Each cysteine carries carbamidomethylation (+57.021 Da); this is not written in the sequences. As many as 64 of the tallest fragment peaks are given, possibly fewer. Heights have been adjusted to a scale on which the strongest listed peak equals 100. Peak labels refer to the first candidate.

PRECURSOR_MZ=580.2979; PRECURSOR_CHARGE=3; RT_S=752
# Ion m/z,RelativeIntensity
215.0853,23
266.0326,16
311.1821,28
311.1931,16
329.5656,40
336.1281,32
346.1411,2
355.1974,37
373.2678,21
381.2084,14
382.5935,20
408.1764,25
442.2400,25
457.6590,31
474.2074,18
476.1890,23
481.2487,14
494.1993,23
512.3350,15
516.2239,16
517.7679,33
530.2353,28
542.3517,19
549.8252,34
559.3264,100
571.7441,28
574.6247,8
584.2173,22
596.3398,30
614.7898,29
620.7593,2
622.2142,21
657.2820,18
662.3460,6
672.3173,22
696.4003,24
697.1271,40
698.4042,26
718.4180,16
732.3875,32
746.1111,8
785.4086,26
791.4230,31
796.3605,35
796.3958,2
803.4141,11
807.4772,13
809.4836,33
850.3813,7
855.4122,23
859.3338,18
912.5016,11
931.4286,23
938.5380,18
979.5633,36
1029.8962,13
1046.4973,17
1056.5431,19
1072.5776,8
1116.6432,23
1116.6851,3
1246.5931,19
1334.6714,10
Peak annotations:
* 381.2084 = y3 +AYK
* 696.4003 = y6 +TTL
* 809.4836 = y7 +L
* 979.5633 = y9 +GL
* 1116.6432 = y10 +H
* 494.1993 = b4
* 549.8252 = y10-H2O++
* 476.1890 = b4-H2O
* 574.6247 = parent-NH3+++
Peptide: CVFSEHGLLTTLAYK
Match probability: 90%
Modifications: only the fixed ones
Monoisotopic mass: 1737.8760 Da
Error: -2.4 ppm
Explained intensity: 16%
Source protein: Glycerol kinase 2 (Gk2, Q9WU65)
Measured neutral mass: 1737.872 Da
Residues the ladder does not order: C1-S4, G7-L8, T10-L12, A13-K15

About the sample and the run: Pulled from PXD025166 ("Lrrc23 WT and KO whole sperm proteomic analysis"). Sample origin: Mus musculus. Recorded for this sample: material: sperm; genotype: wild type; extract: urea lysate, trypsin digest. Protease: trypsin. Measured on timsTOF Pro.